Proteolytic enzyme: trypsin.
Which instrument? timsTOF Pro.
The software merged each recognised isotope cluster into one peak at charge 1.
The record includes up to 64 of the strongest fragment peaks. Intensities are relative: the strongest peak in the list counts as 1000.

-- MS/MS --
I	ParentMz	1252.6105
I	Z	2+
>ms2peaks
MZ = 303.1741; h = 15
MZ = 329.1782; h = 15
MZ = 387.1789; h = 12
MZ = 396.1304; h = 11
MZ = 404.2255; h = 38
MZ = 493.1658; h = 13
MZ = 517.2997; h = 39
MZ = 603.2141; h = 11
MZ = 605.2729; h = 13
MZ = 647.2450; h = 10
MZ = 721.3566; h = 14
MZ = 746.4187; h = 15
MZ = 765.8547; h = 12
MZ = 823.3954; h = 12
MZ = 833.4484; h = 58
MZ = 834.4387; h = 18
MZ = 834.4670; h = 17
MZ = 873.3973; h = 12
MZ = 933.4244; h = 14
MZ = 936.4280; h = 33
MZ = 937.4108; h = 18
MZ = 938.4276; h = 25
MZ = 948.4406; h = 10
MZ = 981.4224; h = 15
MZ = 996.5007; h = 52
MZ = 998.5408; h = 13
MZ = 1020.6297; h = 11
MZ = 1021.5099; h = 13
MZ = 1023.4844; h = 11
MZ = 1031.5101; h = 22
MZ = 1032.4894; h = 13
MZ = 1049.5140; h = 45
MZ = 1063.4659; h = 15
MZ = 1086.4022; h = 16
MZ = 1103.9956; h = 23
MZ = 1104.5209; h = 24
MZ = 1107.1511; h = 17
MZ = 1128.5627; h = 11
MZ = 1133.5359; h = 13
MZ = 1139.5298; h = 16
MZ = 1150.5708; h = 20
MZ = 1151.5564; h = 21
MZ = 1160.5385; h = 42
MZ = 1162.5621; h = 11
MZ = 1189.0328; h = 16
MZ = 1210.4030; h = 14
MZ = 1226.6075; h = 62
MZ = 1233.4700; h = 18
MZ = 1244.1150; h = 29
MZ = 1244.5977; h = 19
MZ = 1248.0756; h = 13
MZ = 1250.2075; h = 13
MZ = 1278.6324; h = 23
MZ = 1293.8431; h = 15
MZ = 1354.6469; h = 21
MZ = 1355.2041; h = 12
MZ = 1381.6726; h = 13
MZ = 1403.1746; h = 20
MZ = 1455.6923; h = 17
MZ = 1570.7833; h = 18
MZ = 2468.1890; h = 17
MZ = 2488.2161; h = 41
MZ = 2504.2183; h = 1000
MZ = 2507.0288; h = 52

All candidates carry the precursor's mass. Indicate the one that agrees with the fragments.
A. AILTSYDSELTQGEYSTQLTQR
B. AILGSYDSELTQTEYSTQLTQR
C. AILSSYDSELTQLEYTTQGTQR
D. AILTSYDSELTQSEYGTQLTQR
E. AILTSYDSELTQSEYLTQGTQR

B = AILGSYDSELTQTEYSTQLTQR. In terms of matched b and y ions, the counts are 8 for A, 15 for B, 4 for C, 6 for D and 4 for E.

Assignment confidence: confident
Peak annotations:
2504.2183,parent
1226.6075,y10
833.4484,y7
996.5007,y8
1049.5140,b10
1160.5385,y20(2+)
517.2997,y4
404.2255,y3
936.4280,b9
1244.1150,parent-NH3(2+)
1103.9956,y19(2+)
1278.6324,b12
1031.5101,b10-H2O
1151.5564,y20-H2O(2+)
1354.6469,y11
1150.5708,b11
1455.6923,y12
746.4187,y6
303.1741,y2
1021.5099,a10
1023.4844,y17-NH3(2+)